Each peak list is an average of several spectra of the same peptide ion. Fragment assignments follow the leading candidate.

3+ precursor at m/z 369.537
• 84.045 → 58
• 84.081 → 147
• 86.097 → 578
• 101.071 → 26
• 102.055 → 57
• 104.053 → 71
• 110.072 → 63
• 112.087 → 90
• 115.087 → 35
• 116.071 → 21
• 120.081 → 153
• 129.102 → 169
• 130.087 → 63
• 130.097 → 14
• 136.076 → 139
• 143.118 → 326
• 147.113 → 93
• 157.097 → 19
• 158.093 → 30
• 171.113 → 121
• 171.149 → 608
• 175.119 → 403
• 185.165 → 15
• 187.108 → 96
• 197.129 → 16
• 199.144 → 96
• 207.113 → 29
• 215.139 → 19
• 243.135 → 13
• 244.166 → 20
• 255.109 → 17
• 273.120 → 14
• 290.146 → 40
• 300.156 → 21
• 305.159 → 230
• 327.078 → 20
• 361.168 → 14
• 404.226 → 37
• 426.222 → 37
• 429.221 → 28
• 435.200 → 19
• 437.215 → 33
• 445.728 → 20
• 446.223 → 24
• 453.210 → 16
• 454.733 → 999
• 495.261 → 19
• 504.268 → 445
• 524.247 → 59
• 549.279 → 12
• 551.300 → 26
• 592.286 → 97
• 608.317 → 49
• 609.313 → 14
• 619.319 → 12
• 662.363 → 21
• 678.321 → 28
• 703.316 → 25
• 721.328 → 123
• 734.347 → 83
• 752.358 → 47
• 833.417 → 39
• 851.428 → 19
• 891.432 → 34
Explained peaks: Imm-E-H2O (84.045) | Imm-L/I (86.097) | Imm-E (102.055) | Imm-R-NH3 (112.087) | internal-VG-CO (129.102) | Imm-Y (136.076) | internal-GL-CO (143.118) | internal-VG (157.097) | y1-NH3 (158.093) | internal-GL (171.113) | a2 (171.149) | y1 (175.119) | b2 (199.144) | internal-LE-CO (215.139) | internal-LE (243.135) | y2-NH3 (273.120) | y2 (290.146) | internal-GLE (300.156) | y4^2 (305.159) | y5-NH3^2 (361.168) | y6^2 (426.222) | y3-NH3 (429.221) | internal-YRD (435.200) | y7-H2O^2 (445.728) | y7-NH3^2 (446.223) | y7^2 (454.733) | y8-H2O^2 (495.261) | y8^2 (504.268) | y4-NH3 (592.286) | y4 (609.313) | y5-NH3 (721.328) | y7-NH3 (891.432)
Shortlist: {"VVGLEYRDR": "99%"}
Modified residues: none
Matched intensity: 78%
Backbone bonds with an ion: 6 of 8
Order not fixed by the main ion series: L4-E5, Y6-R7

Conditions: The sample derives from Escherichia coli. How were the ions fragmented? By HCD.